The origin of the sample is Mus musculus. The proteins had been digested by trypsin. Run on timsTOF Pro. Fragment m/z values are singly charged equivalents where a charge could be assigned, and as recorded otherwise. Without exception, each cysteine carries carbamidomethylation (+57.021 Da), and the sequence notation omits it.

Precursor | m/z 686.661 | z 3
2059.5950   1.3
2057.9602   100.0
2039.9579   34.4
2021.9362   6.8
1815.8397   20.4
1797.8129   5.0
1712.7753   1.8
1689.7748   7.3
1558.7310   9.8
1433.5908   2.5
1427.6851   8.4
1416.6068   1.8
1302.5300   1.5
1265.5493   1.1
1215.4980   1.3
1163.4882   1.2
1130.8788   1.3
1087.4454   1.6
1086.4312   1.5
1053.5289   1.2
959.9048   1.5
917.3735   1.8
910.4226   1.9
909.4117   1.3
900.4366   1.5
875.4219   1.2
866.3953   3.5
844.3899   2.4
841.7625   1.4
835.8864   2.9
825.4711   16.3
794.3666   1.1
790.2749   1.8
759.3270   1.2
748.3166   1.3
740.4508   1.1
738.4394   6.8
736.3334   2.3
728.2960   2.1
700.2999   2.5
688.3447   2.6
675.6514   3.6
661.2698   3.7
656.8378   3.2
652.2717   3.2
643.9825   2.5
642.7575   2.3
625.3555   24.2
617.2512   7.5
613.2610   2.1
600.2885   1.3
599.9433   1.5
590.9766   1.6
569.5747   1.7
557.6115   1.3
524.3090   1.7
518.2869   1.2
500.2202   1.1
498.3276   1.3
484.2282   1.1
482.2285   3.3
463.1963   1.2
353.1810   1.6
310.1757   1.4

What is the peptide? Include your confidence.
1) ELQEMDKDDESLTK(+86.04)YK - 0.90

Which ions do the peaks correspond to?
310.1757 y2; 353.1810 b3-H2O; 482.2285 b4-H2O; 524.3090 y3; 613.2610 b5-H2O; 617.2512 b10^2; 625.3555 y4; 656.8378 y10^2; 728.2960 b6-H2O; 738.4394 y5; 825.4711 y6; 844.3899 y13^2; 1086.4312 b9-H2O; 1427.6851 y11; 1558.7310 y12; 1797.8129 y14-H2O; 1815.8397 y14; 2057.9602 parent